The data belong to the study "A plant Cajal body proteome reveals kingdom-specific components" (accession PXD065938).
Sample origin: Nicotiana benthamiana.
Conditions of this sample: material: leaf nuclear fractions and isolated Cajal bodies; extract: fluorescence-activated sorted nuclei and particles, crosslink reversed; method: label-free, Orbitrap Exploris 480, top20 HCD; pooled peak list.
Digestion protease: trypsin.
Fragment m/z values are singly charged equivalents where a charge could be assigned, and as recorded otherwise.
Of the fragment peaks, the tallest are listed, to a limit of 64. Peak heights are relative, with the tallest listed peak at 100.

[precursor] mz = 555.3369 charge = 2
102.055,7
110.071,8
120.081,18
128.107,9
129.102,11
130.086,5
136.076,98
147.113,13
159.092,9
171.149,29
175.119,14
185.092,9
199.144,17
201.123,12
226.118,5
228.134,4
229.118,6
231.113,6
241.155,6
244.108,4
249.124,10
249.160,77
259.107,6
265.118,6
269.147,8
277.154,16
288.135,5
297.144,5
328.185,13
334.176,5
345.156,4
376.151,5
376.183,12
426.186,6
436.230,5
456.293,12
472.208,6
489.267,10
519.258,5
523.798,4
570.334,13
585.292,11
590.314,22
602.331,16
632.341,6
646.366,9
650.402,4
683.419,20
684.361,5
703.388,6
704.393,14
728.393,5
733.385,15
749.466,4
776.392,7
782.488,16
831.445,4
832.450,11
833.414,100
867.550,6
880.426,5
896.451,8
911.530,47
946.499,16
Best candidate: VVEVLNPLAR
ID confidence: confident
Runners-up: none found
Chemical formula: C50H88N14O14
Monoisotopic mass: 1108.6604 Da
Precursor error: -1.1 ppm
Explained intensity: 23%
Interpreted peaks:
102.055,7 [immonium E]
110.071,8 [unknown]
120.081,18 [unknown]
128.107,9 [unknown]
129.102,11 [unknown]
130.086,5 [unknown]
136.076,98 [unknown]
147.113,13 [unknown]
159.092,9 [unknown]
171.149,29 [a2]
175.119,14 [y1]
185.092,9 [unknown]
199.144,17 [b2]
201.123,12 [unknown]
226.118,5 [unknown]
228.134,4 [unknown]
229.118,6 [unknown]
231.113,6 [unknown]
241.155,6 [unknown]
244.108,4 [unknown]
249.124,10 [unknown]
249.160,77 [unknown]
259.107,6 [unknown]
265.118,6 [unknown]
269.147,8 [unknown]
277.154,16 [y5-NH3++]
288.135,5 [unknown]
297.144,5 [unknown]
328.185,13 [b3]
334.176,5 [unknown]
345.156,4 [unknown]
376.151,5 [unknown]
376.183,12 [unknown]
426.186,6 [unknown]
436.230,5 [unknown]
456.293,12 [y4]
472.208,6 [unknown]
489.267,10 [unknown]
519.258,5 [unknown]
523.798,4 [unknown]
570.334,13 [y5]
585.292,11 [unknown]
590.314,22 [unknown]
602.331,16 [unknown]
632.341,6 [unknown]
646.366,9 [unknown]
650.402,4 [unknown]
683.419,20 [y6]
684.361,5 [unknown]
703.388,6 [unknown]
704.393,14 [unknown]
728.393,5 [unknown]
733.385,15 [unknown]
749.466,4 [unknown]
776.392,7 [unknown]
782.488,16 [y7]
831.445,4 [unknown]
832.450,11 [unknown]
833.414,100 [unknown]
867.550,6 [unknown]
880.426,5 [unknown]
896.451,8 [unknown]
911.530,47 [y8]
946.499,16 [unknown]